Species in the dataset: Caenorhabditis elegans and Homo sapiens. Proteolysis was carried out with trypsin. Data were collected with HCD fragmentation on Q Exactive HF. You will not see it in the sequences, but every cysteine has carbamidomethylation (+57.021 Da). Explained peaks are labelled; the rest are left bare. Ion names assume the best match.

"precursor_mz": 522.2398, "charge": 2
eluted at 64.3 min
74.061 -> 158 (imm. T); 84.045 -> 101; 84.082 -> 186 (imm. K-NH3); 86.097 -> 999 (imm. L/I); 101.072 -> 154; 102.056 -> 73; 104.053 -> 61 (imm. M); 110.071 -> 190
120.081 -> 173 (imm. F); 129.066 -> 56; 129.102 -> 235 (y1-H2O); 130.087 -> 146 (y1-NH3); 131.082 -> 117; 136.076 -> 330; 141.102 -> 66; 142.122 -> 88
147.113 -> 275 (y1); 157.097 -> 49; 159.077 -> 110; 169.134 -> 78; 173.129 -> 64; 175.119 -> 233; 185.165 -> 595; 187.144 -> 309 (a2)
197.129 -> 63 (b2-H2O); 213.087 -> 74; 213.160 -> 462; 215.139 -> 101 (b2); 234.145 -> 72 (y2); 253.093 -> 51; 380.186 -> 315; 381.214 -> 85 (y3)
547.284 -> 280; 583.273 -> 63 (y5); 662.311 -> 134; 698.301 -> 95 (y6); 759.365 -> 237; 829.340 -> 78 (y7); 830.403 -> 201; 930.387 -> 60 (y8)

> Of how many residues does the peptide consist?
Length: 9 residues.

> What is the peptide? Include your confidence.
LTMDSDFSK (prob. 0.99)
Further peaks fit a co-eluting peptide: IVAPDGLSDR (2+, m/z 521.78): y1 175.119, b2 213.160, y5 547.284, y6 662.311, y7 759.365, y8 830.403